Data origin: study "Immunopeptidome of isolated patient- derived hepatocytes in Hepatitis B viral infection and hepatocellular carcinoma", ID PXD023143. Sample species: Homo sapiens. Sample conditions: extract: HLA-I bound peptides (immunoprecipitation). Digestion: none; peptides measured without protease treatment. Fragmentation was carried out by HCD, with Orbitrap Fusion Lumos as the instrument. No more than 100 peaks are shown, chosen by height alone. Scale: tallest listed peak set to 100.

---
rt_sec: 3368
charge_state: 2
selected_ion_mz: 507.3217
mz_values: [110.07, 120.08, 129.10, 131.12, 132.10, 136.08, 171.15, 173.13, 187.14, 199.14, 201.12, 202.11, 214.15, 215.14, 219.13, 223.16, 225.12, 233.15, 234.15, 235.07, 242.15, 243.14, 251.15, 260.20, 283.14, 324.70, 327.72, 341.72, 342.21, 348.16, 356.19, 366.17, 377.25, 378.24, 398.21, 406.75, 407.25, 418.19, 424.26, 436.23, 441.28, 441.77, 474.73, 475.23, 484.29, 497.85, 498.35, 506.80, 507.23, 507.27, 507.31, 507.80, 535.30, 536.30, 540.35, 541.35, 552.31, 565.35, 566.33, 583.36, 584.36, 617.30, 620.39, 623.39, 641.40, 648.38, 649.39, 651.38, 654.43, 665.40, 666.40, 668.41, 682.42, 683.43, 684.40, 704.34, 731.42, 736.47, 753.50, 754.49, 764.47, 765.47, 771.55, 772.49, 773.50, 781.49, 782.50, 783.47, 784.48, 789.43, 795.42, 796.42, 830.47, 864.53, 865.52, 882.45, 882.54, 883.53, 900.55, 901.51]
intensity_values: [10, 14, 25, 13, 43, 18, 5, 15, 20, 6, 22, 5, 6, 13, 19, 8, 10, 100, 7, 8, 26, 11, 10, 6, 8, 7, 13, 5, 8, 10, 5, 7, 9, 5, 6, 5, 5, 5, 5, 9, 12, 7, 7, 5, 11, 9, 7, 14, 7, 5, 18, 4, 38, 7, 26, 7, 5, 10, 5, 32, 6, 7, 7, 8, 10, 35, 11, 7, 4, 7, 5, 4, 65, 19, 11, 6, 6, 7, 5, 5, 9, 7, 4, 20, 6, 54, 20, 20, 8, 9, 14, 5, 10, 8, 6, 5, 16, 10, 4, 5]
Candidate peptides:
* LQNKVVVTI - very strong, 99%
Mods: none | Error: +0.8 ppm | Matched intensity: 50% | Backbone bonds with an ion: 8 of 8
Fragment assignments: y1 at 132.10 | internal-VV-CO at 171.15 | internal-VT-CO at 173.13 | internal-VV at 199.14 | internal-VT at 201.12 | a2 at 214.15 | y2-H2O at 215.14 | b2-NH3 at 225.12 | y2 at 233.15 | y2 iso1 at 234.15 | b2 at 242.15 | internal-NK at 243.14 | b6^2 at 341.72 | internal-NKV at 342.21 | b3 at 356.19 | internal-NKVV at 441.28 | b8^2 at 441.77 | b4 at 484.29 | b5-H2O at 565.35 | b5-NH3 at 566.33 | b5 at 583.36 | b5 iso1 at 584.36 | a6 at 654.43 | b6-NH3 at 665.40 | b6-NH3 iso1 at 666.40 | b6 at 682.42 | b6 iso1 at 683.43 | a7 at 753.50 | y7-H2O at 754.49 | b7-NH3 at 764.47 | b7-NH3 iso1 at 765.47 | y7 at 772.49 | y7 iso1 at 773.50 | b7 at 781.49 | b7 iso1 at 782.50 | b8-H2O at 864.53 | b8 at 882.54 | y8 at 900.55